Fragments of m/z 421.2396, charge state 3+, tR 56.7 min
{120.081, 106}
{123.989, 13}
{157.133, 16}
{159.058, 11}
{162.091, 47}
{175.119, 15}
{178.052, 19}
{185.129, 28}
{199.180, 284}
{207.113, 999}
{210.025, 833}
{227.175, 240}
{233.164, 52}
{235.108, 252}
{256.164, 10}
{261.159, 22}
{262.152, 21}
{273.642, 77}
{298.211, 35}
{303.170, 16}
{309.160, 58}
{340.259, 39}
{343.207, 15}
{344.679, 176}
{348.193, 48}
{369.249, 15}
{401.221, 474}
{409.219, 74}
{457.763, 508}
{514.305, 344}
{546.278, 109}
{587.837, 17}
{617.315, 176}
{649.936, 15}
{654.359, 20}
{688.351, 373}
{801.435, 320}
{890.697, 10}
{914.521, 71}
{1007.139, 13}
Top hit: SFILLAAHFSR
P(correct): 0.99
Molecular formula: C60H92N16O14
Error: -0.7 ppm
Share of listed intensity explained: 83%
Bonds covered: 10 of 10
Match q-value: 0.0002
Protein match: Pre-mRNA-splicing factor brr2 (brr2, Q9UT24)
Protein's organism: Schizosaccharomyces pombe
Order taken from the database: none
Labelled peaks:
{120.081, 106} F immonium
{123.989, 13} ?
{157.133, 16} int(LA-CO)
{159.058, 11} ?
{162.091, 47} ?
{175.119, 15} y1
{178.052, 19} ?
{185.129, 28} int(LA)
{199.180, 284} int(IL-CO)
{207.113, 999} a2
{210.025, 833} ?
{227.175, 240} int(IL)
{233.164, 52} int(FI-CO)
{235.108, 252} b2
{256.164, 10} int(LAA)
{261.159, 22} int(FI)
{262.152, 21} y2
{273.642, 77} y4++
{298.211, 35} int(LLA)
{303.170, 16} ?
{309.160, 58} y5++
{340.259, 39} int(ILL)
{343.207, 15} y9+++
{344.679, 176} y6++
{348.193, 48} b3
{369.249, 15} int(LLAA)
{401.221, 474} y7++
{409.219, 74} y3
{457.763, 508} y8++
{514.305, 344} y9++
{546.278, 109} y4
{587.837, 17} y10++
{617.315, 176} y5
{649.936, 15} ?
{654.359, 20} ?
{688.351, 373} y6
{801.435, 320} y7
{890.697, 10} ?
{914.521, 71} y8
{1007.139, 13} ?

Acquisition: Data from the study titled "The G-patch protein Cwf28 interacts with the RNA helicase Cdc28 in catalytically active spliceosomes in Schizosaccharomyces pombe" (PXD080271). The sample under study is from Schizosaccharomyces pombe. Sample details: strain: h- cwf28-TAP::KanMX4; genotype: Cwf28 C-terminally TAP-tagged; material: tandem affinity purification eluate from cells; treatment: bait: Cwf28-TAP; medium: YE + 5S, 32 °C; extract: tandem affinity purification, tryptic digest. The peptides come from proteins digested with trypsin. Which instrument and fragmentation? LTQ Orbitrap Elite and HCD.